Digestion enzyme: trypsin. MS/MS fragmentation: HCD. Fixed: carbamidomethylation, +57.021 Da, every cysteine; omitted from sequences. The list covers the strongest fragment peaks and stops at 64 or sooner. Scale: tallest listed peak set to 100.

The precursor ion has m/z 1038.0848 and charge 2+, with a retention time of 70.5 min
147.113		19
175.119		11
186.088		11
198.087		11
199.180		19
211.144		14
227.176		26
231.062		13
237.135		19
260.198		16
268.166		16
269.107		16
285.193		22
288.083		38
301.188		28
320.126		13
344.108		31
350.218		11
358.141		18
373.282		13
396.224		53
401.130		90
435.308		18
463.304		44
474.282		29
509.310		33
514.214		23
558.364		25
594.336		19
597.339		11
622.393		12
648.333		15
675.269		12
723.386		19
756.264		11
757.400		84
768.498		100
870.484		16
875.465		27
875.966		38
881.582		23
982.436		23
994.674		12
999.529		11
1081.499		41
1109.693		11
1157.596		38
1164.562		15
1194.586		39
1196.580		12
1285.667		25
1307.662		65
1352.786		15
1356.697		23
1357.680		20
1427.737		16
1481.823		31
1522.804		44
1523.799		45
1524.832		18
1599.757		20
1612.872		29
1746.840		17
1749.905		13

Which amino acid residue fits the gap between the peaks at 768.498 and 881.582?
The step is 113.084; leucine or isoleucine (L/I) has residue mass 113.084 and matches it.

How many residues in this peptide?
18 residues.

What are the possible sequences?
1) ILVHMENEDILPLGQILK - 0.99

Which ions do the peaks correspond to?
y1 (147.113), a2 (199.180), b2 (227.176), y2 (260.198), internal PLG (268.166), internal LVH (350.218), y3 (373.282), internal PLGQ (396.224), a4 (435.308), b4 (463.304), internal PLGQI (509.310), y5 (558.364), internal PLGQIL (622.393), b6 (723.386), y7 (768.498), y15 2+ (875.465), y15 2+ isotope (875.966), y8 (881.582), y9 (994.674), b9 (1081.499), y10 (1109.693), b10 (1194.586), b11 (1307.662), y12 (1352.786), y13 (1481.823), y14 (1612.872)

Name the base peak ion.
The m/z 768.498 peak is y7, meaning the last 7 residues (PLGQILK), charge 1+.